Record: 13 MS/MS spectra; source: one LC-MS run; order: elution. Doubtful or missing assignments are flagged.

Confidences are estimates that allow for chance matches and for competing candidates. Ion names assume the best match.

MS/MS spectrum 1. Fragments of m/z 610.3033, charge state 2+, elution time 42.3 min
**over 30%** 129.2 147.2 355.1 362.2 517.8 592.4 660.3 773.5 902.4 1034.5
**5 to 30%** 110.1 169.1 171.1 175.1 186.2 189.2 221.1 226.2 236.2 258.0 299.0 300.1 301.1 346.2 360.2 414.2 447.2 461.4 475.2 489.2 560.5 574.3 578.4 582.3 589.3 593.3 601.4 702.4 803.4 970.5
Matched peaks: 147.2 y1 +K | 362.2 y3 +SQ | 461.4 y4 +V | 589.3 y5 +Q | 660.3 y6 +A | 773.5 y7 +L | 902.4 y8 +E | 447.2 b3 +[Acetyl]-M[Oxidation]QE | 129.2 y1-H2O | 258.0 y2-NH3 | 300.1 b2-H2O | 601.4 p-H2O++
Call: [Acetyl]-M[Oxidation]QELAQVSQK, 0.65

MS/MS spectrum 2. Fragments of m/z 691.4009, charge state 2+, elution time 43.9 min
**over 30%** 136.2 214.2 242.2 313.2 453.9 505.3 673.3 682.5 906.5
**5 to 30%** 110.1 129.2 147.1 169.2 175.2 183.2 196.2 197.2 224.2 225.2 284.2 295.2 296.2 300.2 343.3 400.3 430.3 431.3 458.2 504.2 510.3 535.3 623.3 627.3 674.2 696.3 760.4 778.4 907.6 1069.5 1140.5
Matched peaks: 147.1 y1 +K | 284.2 y2 +H | 696.3 y5 +NK[Carbamidomethyl]L | 906.5 y7 +PI | 453.9 y7++ | 1069.5 y8 +Y | 535.3 y8++ | 1140.5 y9 +A | 627.3 y10++ +L | 242.2 b2 +QL | 313.2 b3 +A | 129.2 y1-H2O | 224.2 b2-H2O | 295.2 b3-H2O | 458.2 b4-H2O | 214.2 a2 | 682.5 p-H2O++ | 110.1 imm(H) | 136.2 imm(Y) | 907.6 y7 M+1
Call: QLAYPINK[Carbamidomethyl]LHK, 0.70

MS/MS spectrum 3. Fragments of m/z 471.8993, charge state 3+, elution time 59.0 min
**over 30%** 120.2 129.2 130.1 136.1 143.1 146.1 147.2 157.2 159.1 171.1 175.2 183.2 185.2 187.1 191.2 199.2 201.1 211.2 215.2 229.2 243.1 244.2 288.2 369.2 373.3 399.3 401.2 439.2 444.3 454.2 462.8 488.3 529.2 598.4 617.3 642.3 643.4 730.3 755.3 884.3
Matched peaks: 147.2 y1 +K | 488.3 y8++ | 211.2 b2 +PL | 129.2 y1-H2O | 183.2 a2 | 159.1 imm(W)
Call: PLLDVWM[Oxidation]SHGDK, 0.25 or NGTQSGATLYASSR via the M+1 peak, 0.05
The evidence is split between these peptides.

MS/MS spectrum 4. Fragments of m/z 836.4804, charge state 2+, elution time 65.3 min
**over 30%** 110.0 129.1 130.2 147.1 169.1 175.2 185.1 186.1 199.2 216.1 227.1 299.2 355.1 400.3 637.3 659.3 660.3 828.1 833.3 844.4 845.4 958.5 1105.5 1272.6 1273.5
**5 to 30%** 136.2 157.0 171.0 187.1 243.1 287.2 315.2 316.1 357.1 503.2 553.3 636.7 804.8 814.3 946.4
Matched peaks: 175.2 y1 +R | 503.2 y4 +TNL | 659.3 y6 +GV | 844.4 y7 +K[Carbamidomethyl] | 553.3 y9++ +FI | 1272.6 y11 +PA | 637.3 y11++ | 185.1 b2 +IA | 299.2 b3 +N | 400.3 b4 +T | 157.0 a2 or y1-H2O
Call: IANTPAFIK[Carbamidomethyl]GVTNLR, 0.75

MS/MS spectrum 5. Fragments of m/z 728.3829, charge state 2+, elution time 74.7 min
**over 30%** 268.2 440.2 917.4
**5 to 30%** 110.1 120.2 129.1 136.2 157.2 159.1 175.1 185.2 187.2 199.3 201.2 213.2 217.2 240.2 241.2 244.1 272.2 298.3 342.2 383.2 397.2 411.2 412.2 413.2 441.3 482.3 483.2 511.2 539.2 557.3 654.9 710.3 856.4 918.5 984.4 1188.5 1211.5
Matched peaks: 175.1 y1 +R | 917.4 y9 | 1188.5 y12 +DGV | 268.2 b2 +[Delta:H(2)C(2)]-LQ | 383.2 b3 +D | 440.2 b4 +G | 539.2 b5 +V | 157.2 y1-H2O | 272.2 y2-H2O | 240.2 a2 | 511.2 a5 | 120.2 imm(F) | 441.3 b4 M+1 | 918.5 y9 M+1
Call: [Delta:H(2)C(2)]-LQDGVPAFAGALDR, 0.40

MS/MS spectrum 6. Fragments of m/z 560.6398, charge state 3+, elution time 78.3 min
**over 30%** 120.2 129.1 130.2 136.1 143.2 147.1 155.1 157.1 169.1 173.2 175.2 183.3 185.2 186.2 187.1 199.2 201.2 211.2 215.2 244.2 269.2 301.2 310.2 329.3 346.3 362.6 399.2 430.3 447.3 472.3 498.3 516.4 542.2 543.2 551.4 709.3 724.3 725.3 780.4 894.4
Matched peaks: 147.1 y1 +K | 399.2 y3 +HD | 498.3 y4 +V | 724.3 y6 +PE | 894.4 y8 +GL | 201.2 b2 +LS | 709.3 b14++ | 129.1 y1-H2O | 173.2 a2 | 725.3 y6 M+1
Call: LSIGVSIDGLPEVHDK via the M+1 peak, 0.90

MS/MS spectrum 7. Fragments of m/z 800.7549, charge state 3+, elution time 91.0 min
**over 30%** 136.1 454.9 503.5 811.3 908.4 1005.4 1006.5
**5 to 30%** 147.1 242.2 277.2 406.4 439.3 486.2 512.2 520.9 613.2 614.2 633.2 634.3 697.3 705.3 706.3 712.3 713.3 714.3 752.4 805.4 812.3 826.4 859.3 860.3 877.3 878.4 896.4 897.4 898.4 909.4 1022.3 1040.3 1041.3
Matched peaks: 147.1 y1 +K | 811.3 y7 | 406.4 y7++ | 908.4 y8 +P | 454.9 y8++ | 1005.4 y9 +P | 503.5 y9++ | 877.3 b8 | 439.3 b8++ | 1040.3 b9 +Y | 242.2 y2-H2O | 697.3 y6-NH3 | 512.2 b5-NH3 | 859.3 b8-H2O | 1022.3 b9-H2O | 714.3 y6 or b7 | 136.1 imm(Y) | 812.3 y7 M+1 | 909.4 y8 M+1 | 1006.5 y9 M+1
Call: QALTDQGYYLQLPPPPEDLLK via the M+1 peak, 0.50 or QALSEQGYYLQLPPPPEDLLK via the M+1 peak, 0.40
The evidence is split between these peptides.

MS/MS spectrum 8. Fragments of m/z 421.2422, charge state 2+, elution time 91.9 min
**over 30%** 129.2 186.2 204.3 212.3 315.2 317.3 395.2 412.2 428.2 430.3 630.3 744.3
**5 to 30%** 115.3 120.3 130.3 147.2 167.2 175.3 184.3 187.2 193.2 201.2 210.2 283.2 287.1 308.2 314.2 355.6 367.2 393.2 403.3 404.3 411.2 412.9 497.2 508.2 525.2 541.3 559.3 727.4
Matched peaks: 147.2 y1 +K | 204.3 y2 +G | 317.3 y3 +L | 430.3 y4 +L | 559.3 y5 +E | 630.3 y6 +A | 744.3 y7 +N | 212.3 b2 +PN | 283.2 b3 +A | 525.2 b5 +EL | 129.2 y1-H2O | 186.2 y2-H2O | 541.3 y5-H2O | 727.4 y7-NH3 | 508.2 b5-NH3 | 184.3 a2
Call: PNAELLGK, 0.99

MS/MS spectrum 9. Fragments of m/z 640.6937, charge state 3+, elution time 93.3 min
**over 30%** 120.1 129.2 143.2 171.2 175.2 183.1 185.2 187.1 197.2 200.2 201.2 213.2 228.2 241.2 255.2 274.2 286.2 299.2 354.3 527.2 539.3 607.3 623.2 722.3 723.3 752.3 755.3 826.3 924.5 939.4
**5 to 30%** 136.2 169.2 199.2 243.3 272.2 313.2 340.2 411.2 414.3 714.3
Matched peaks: 755.3 y6 | 826.3 y7 +A | 939.4 y8 +L | 241.2 b2 +[Delta:H(2)C(2)]-TL | 340.2 b3 +V | 411.2 b4 +A | 539.3 b5 +Q | 213.2 a2 | 136.2 imm(Y)
Call: [Delta:H(2)C(2)]-TLVAQLETVLATTDYKK, 0.40

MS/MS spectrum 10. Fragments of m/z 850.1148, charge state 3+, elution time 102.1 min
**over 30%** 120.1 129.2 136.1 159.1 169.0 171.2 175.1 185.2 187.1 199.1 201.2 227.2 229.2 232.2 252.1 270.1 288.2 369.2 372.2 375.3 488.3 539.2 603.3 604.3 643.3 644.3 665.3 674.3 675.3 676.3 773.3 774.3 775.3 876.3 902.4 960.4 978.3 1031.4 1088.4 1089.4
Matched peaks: 175.1 y1 +R | 288.2 y2 +L | 375.3 y3 +S | 488.3 y4 +L | 603.3 y5 +D | 674.3 y6 +A | 773.3 y7 +V | 902.4 y8 +E | 1031.4 y9 +E | 1088.4 y10 +G | 227.2 b2 +LL | 978.3 b9 | 270.1 y2-H2O | 199.1 a2 | 604.3 y5 M+1 | 1089.4 y10 M+1
Call: LLTTDM[Oxidation]TSVPATVIGEEVADLSLR via the M+1 peak, 0.99

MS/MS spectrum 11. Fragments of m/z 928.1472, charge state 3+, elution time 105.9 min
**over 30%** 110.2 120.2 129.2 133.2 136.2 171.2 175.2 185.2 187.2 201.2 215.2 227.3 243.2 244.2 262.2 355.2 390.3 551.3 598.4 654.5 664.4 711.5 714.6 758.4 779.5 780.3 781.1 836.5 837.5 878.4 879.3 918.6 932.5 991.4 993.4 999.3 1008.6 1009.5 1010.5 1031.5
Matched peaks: none
Call: not identified

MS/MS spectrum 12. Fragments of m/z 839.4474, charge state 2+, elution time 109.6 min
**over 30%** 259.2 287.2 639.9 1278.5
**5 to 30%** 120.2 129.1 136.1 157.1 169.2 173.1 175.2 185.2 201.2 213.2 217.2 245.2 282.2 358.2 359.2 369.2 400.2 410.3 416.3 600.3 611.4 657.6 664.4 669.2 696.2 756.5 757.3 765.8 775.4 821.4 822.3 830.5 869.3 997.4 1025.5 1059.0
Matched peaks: 175.2 y1 +R | 669.2 y5 | 869.3 y7 +SI | 997.4 y8 +Q | 1278.5 y11 +PAI | 639.9 y11++ | 696.2 y12++ +I | 287.2 b2 +[Delta:H(2)C(2)]-LF | 400.2 b3 +I | 157.1 y1-H2O | 664.4 b6-NH3 | 259.2 a2 | 830.5 p-H2O++ | 136.1 imm(Y)
Call: [Delta:H(2)C(2)]-LFIPAIQSIYSEDR, 0.35

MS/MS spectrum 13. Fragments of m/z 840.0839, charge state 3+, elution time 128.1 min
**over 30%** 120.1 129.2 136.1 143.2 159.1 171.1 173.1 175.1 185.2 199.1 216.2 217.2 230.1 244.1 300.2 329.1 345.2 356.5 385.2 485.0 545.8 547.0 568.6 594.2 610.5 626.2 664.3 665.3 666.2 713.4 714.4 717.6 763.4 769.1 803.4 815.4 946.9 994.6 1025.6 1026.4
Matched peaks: none
Call: unidentified

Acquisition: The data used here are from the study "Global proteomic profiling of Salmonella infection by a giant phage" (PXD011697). The sample is from Salmonella phage SPN3US. Sample conditions: material: cells; medium: M9CA medium with glucose. The digest was prepared with trypsin. The instrument used was Orbitrap Fusion Lumos. Fragment m/z values are accurate only to about 0.5.